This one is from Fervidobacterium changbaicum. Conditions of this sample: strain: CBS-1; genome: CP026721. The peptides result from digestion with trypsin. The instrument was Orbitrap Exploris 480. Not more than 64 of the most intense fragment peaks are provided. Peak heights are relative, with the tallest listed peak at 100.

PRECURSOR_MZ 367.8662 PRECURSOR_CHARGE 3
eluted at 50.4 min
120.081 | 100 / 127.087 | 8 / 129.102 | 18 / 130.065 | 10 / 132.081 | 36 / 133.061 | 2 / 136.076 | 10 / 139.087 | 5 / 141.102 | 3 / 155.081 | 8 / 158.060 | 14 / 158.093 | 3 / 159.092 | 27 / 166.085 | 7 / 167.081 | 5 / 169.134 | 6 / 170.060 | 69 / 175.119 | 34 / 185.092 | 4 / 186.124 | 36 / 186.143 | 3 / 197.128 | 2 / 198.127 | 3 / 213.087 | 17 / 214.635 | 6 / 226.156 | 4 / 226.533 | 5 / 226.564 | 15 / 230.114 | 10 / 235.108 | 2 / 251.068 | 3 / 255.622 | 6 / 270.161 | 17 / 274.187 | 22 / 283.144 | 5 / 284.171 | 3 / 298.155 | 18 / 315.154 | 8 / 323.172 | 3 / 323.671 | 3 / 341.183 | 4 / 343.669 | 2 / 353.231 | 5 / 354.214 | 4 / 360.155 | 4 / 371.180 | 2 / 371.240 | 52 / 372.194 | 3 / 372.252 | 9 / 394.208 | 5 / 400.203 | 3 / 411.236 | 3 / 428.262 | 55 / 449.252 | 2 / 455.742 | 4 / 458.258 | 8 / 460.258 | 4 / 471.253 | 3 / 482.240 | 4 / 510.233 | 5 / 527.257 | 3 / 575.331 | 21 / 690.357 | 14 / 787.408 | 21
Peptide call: WKPDFGPVR (prob. 99%)
Mods: none; Theoretical neutral mass: 1100.5767 Da; Matched intensity: 64%; Bonds covered: 8 of 8; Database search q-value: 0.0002; Taxon: Fervidobacterium changbaicum; Neutral mass: 1100.577 Da
Labelled peaks:
120.081 | 100 immonium F / 127.087 | 8 GP-CO internal / 129.102 | 18 n/a / 130.065 | 10 n/a / 132.081 | 36 n/a / 133.061 | 2 n/a / 136.076 | 10 n/a / 139.087 | 5 n/a / 141.102 | 3 n/a / 155.081 | 8 GP internal / 158.060 | 14 n/a / 158.093 | 3 b2++ / 159.092 | 27 immonium W / 166.085 | 7 n/a / 167.081 | 5 n/a / 169.134 | 6 PV-CO internal / 170.060 | 69 n/a / 175.119 | 34 y1 / 185.092 | 4 PD-CO internal / 186.124 | 36 y3++ / 186.143 | 3 n/a / 197.128 | 2 PV internal / 198.127 | 3 n/a / 213.087 | 17 PD internal / 214.635 | 6 y4++ / 226.156 | 4 KP internal / 226.533 | 5 n/a / 226.564 | 15 n/a / 230.114 | 10 n/a / 235.108 | 2 n/a / 251.068 | 3 n/a / 255.622 | 6 b4-NH3++ / 270.161 | 17 n/a / 274.187 | 22 y2 / 283.144 | 5 n/a / 284.171 | 3 n/a / 298.155 | 18 b2-NH3 / 315.154 | 8 n/a / 323.172 | 3 n/a / 323.671 | 3 n/a / 341.183 | 4 KPD internal / 343.669 | 2 n/a / 353.231 | 5 y3-H2O / 354.214 | 4 y3-NH3 / 360.155 | 4 PDF internal / 371.180 | 2 n/a / 371.240 | 52 y3 / 372.194 | 3 n/a / 372.252 | 9 n/a / 394.208 | 5 y7++ / 400.203 | 3 n/a / 411.236 | 3 y4-NH3 / 428.262 | 55 y4 / 449.252 | 2 y8-H2O++ / 455.742 | 4 n/a / 458.258 | 8 y8++ / 460.258 | 4 n/a / 471.253 | 3 n/a / 482.240 | 4 n/a / 510.233 | 5 b4-NH3 / 527.257 | 3 b4 / 575.331 | 21 y5 / 690.357 | 14 y6 / 787.408 | 21 y7